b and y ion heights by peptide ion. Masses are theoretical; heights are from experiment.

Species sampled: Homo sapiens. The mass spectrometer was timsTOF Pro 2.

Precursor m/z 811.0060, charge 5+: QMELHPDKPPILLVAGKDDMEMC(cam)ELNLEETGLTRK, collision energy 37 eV
BEGIN PEAKS
675.41 1.00 "y6"
639.29 0.73 "b5"
756.92 0.62 "b13²⁺"
580.82 0.56 "y10²⁺"
402.73 0.49 "y7²⁺"
1270.10 0.45 "y22²⁺"
977.46 0.43 "y16²⁺"
260.11 0.43 "b2"
979.47 0.41 "b8"
911.94 0.40 "y15²⁺"
574.37 0.36 "y5"
804.46 0.33 "y7"
933.50 0.33 "y8"
1160.63 0.33 "y10"
847.42 0.32 "y14²⁺"
1185.04 0.31 "y20²⁺"
404.26 0.30 "y3"
643.83 0.29 "b11²⁺"
1115.07 0.28 "b20²⁺"
517.35 0.27 "y4"
934.53 0.26 "b17²⁺"
1092.48 0.26 "y18²⁺"
851.37 0.24 "b7"
287.69 0.21 "y5²⁺"
806.45 0.20 "b14²⁺"
502.23 0.20 "b4"
587.29 0.20 "b10²⁺"
841.97 0.19 "b15²⁺"
1046.58 0.12 "y9"
1179.60 0.09 "b21²⁺"
700.37 0.05 "b12²⁺"
END PEAKS

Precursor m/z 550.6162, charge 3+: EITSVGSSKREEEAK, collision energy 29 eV
BEGIN PEAKS
704.36 1.00 "y13²⁺"
560.78 0.46 "y10²⁺"
610.32 0.40 "y11²⁺"
653.83 0.21 "y12²⁺"
347.19 0.16 "y3"
243.13 0.14 "b2"
445.24 0.13 "y7²⁺"
1063.54 0.13 "y9"
760.90 0.12 "y14²⁺"
587.81 0.12 "b11²⁺"
532.27 0.12 "y9²⁺"
1120.56 0.12 "y10"
488.76 0.11 "y8²⁺"
976.51 0.10 "y8"
889.47 0.09 "y7"
344.18 0.08 "b3"
761.37 0.08 "b8"
605.28 0.07 "y5"
889.46 0.07 "b9"
761.38 0.05 "y6"
1219.63 0.04 "y11"
476.24 0.03 "y4"
END PEAKS

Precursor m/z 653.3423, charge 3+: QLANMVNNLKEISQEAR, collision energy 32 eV
BEGIN PEAKS
700.88 1.00 "y12²⁺"
858.94 0.97 "y15²⁺"
590.29 0.62 "y5"
823.42 0.52 "y14²⁺"
832.42 0.52 "y7"
703.37 0.46 "y6"
960.51 0.46 "y8"
766.40 0.36 "y13²⁺"
771.38 0.31 "b7"
246.16 0.29 "y2"
1187.64 0.23 "y10"
651.34 0.23 "y11²⁺"
242.15 0.22 "b2"
537.30 0.21 "y9²⁺"
1073.59 0.21 "y9"
594.32 0.20 "y10²⁺"
375.20 0.19 "y3"
313.19 0.18 "b3"
503.26 0.18 "y4"
558.27 0.17 "b5"
480.76 0.16 "y8²⁺"
728.38 0.16 "b13²⁺"
998.51 0.15 "b9"
915.48 0.13 "y16²⁺"
1400.75 0.10 "y12"
885.42 0.10 "b8"
352.19 0.06 "y6²⁺"
1301.68 0.06 "y11"
END PEAKS

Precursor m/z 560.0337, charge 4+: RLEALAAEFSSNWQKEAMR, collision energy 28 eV
BEGIN PEAKS
792.37 1.00 "y13²⁺"
654.39 0.75 "b6"
306.16 0.67 "y2"
634.33 0.63 "y5"
470.27 0.61 "b4"
317.67 0.57 "y5²⁺"
474.74 0.52 "y7²⁺"
583.36 0.49 "b5"
1149.55 0.48 "y9"
575.28 0.40 "y9²⁺"
725.43 0.38 "b7"
377.20 0.37 "y3"
692.33 0.36 "y11²⁺"
618.79 0.34 "y10²⁺"
531.76 0.32 "y8²⁺"
756.85 0.30 "y12²⁺"
399.24 0.26 "b3"
762.39 0.26 "y6"
506.24 0.17 "y4"
948.47 0.17 "y7"
854.47 0.10 "b8"
END PEAKS

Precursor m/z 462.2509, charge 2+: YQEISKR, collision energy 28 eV
BEGIN PEAKS
632.37 1.00 "y5"
292.13 0.47 "b2"
503.33 0.46 "y4"
390.25 0.44 "y3"
760.43 0.38 "y6"
303.21 0.32 "y2"
421.17 0.23 "b3"
749.38 0.18 "b6"
END PEAKS

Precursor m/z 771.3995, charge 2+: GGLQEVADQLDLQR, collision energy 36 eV
BEGIN PEAKS
958.50 1.00 "y8"
584.30 0.95 "b6"
531.29 0.93 "y4"
1186.61 0.89 "y10"
1367.68 0.80 "b13"
228.13 0.76 "b3"
772.43 0.75 "y6"
887.46 0.65 "y7"
416.26 0.63 "y3"
1057.56 0.60 "y9"
485.24 0.58 "b5"
303.18 0.57 "y2"
655.34 0.56 "b7"
644.37 0.52 "y5"
1314.66 0.25 "y11"
770.37 0.19 "b8"
1011.51 0.18 "b10"
898.43 0.09 "b9"
END PEAKS

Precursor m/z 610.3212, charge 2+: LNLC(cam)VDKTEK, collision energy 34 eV
BEGIN PEAKS
879.42 1.00 "y7"
620.33 0.89 "y5"
505.30 0.81 "y4"
1106.55 0.76 "y9"
719.39 0.68 "y6"
600.32 0.64 "b5"
1073.53 0.49 "b9"
992.51 0.47 "y8"
501.25 0.41 "b4"
944.49 0.24 "b8"
715.34 0.10 "b6"
END PEAKS

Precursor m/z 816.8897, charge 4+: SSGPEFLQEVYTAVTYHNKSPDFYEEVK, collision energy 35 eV
BEGIN PEAKS
1096.02 1.00 "y18²⁺"
605.26 0.65 "b6"
878.91 0.63 "y14²⁺"
746.86 0.58 "y12²⁺"
963.97 0.49 "y16²⁺"
458.19 0.47 "b5"
846.40 0.46 "b8"
1012.47 0.43 "b18²⁺"
504.27 0.43 "y4"
975.44 0.37 "b9"
1113.51 0.36 "y9"
1014.49 0.34 "y17²⁺"
1074.51 0.32 "b10"
928.45 0.31 "y15²⁺"
1237.57 0.30 "b11"
814.40 0.29 "y6"
667.33 0.28 "y5"
1210.08 0.27 "y20²⁺"
1076.52 0.26 "b19²⁺"
1274.11 0.25 "y21²⁺"
1026.48 0.23 "y8"
557.26 0.23 "y9²⁺"
1355.65 0.22 "y11"
1168.56 0.21 "b21²⁺"
828.39 0.20 "y13²⁺"
1338.62 0.20 "b12"
718.34 0.18 "b7"
513.74 0.18 "y8²⁺"
1145.55 0.13 "y19²⁺"
929.43 0.09 "y7"
END PEAKS

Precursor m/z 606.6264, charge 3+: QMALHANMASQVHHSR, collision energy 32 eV
BEGIN PEAKS
536.27 1.00 "y4"
687.83 0.94 "y12²⁺"
744.37 0.90 "y13²⁺"
1374.64 0.79 "y12"
528.24 0.71 "b10²⁺"
399.21 0.65 "y3"
635.34 0.64 "y5"
845.41 0.60 "y15²⁺"
1237.59 0.58 "y11"
581.29 0.55 "b5"
484.73 0.45 "b9²⁺"
921.46 0.40 "y8"
850.43 0.32 "y7"
1052.51 0.29 "y9"
END PEAKS

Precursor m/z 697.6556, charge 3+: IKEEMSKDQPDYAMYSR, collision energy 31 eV
BEGIN PEAKS
1130.49 1.00 "y9"
262.15 0.82 "y2"
790.36 0.73 "y6"
796.35 0.73 "y13²⁺"
833.88 0.65 "b14²⁺"
501.72 0.62 "y8²⁺"
989.44 0.58 "y16²⁺"
371.23 0.57 "b3"
860.87 0.55 "y14²⁺"
627.29 0.53 "y5"
687.31 0.52 "y11²⁺"
425.21 0.50 "y3"
1002.43 0.47 "y8"
925.39 0.45 "y15²⁺"
500.27 0.43 "b4"
1245.52 0.35 "y10"
846.44 0.31 "b7"
1089.52 0.29 "b9"
1460.65 0.25 "y12"
556.25 0.19 "y4"
905.38 0.13 "y7"
END PEAKS

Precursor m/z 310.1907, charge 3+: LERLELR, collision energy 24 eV
BEGIN PEAKS
399.24 1.00 "b3"
530.33 0.75 "y4"
417.25 0.57 "y3"
288.20 0.48 "y2"
343.72 0.46 "y5²⁺"
408.24 0.45 "y6²⁺"
641.36 0.24 "b5"
512.32 0.19 "b4"
END PEAKS

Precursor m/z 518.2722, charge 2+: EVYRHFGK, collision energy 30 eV
BEGIN PEAKS
807.43 1.00 "y6"
644.36 0.53 "y5"
548.28 0.50 "b4"
832.41 0.49 "b6"
488.26 0.48 "y4"
351.20 0.34 "y3"
685.34 0.27 "b5"
906.49 0.24 "y7"
889.43 0.08 "b7"
END PEAKS